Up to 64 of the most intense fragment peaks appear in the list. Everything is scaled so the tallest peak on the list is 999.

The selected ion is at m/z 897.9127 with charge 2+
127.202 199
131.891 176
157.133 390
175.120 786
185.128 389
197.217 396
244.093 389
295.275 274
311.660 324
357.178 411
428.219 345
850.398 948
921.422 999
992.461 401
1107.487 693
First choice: LANELM[+15.9949]DAAN[+0.9840]ETGSSVR
Conf.: 75%
Next best: something else - 25%
Explained peaks:
a2: 157.133
y1: 175.120
b2: 185.128
int NE: 244.093
int NEL: 357.178
b4: 428.219
y8: 850.398
y9: 921.422
y10: 992.461
y11: 1107.487

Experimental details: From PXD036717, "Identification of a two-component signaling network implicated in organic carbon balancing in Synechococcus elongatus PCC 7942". Organism: Synechococcus elongatus PCC 7942 = FACHB-805. Sample conditions: strain: PCC 7942; material: cells; genotype: sucrose export strain (CscB-SPS); extract: streptavidin-enriched biotinylated proteins; comparison: ManS-APEX2 bait versus parent strain without fusion. Enzyme used for proteolysis: trypsin. MS used: Q Exactive. These are deconvoluted peaks, so an ion of higher charge, the precursor included, can appear at its 1+ m/z.